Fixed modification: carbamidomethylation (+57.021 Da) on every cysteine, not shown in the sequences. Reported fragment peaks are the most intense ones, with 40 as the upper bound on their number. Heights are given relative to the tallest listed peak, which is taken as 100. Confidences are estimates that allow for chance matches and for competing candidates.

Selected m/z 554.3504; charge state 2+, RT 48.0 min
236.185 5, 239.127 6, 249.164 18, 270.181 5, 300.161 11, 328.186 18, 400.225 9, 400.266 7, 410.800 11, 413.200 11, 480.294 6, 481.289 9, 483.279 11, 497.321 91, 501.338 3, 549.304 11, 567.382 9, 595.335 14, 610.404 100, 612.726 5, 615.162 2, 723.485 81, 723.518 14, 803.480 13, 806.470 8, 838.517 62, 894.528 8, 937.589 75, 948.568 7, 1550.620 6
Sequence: AVVDLIPKPR
Probability correct: 99%
Alternative assignments: none
Mods: none | Monoisotopic mass: 1106.6812 Da | Cleavages seen: 6 of 9 | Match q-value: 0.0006 | Precursor neutral mass: 1106.686 Da
Identified fragments:
| m/z | ion |
|---|---|
| 270.181 | b3 |
| 328.186 | int(VDL) |
| 400.266 | y3 |
| 480.294 | y4-NH3 |
| 497.321 | y4 |
| 610.404 | y5 |
| 723.485 | y6 |
| 838.517 | y7 |
| 937.589 | y8 |

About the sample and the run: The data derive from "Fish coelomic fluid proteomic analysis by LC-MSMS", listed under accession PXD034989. Digestion of the proteins employed trypsin. The mass spectrometer was timsTOF Pro.